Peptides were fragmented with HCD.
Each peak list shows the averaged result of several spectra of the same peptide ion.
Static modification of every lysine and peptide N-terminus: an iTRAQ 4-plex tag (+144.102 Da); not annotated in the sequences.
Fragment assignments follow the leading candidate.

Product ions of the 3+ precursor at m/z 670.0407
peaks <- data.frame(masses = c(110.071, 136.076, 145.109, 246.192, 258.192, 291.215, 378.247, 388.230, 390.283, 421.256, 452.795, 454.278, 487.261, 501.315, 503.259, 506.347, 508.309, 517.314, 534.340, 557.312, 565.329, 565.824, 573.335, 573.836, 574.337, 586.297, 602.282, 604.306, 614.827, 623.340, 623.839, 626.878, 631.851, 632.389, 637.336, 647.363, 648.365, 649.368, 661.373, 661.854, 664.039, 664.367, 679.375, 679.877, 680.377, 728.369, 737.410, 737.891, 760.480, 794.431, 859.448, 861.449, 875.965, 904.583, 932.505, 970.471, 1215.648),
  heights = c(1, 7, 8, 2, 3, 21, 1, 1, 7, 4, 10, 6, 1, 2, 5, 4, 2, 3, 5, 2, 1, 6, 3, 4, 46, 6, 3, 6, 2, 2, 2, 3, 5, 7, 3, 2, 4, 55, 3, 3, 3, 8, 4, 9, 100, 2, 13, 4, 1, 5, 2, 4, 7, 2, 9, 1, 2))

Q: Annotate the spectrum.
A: 291.215 y1, 390.283 y2, 632.389 y4, 904.583 y5, 452.795 y5++, 517.314 y6++, 574.337 y7++, 631.851 y8++, 680.377 y9++, 737.891 y10++, 794.431 y11++, 875.965 y12++, 258.192 b1, 421.256 b2, 534.340 b3, 649.368 b4, 861.449 b6, 859.448 b12++, 501.315 y3-NH3, 508.309 y6-H2O++, 565.329 y7-H2O++, 565.824 y7-NH3++, 623.340 y8-NH3++, 506.347 a3, 664.039 parent-H2O+++, 664.367 parent-NH3+++, 728.369 PDNEK internal, 136.076 Y immonium, 145.109 tag ion, 623.839 y8-NH3++ isotope

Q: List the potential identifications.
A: LYIDPDNEKNQVK
Reliability: 0.99

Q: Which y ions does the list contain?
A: y1, y2, y4, y5, y6, y7, y8, y9, y10, y11 and y12.

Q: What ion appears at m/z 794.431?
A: You are looking at y11++ at m/z 794.431, which corresponds to the last 11 residues (IDPDNEKNQVK), charge 2+.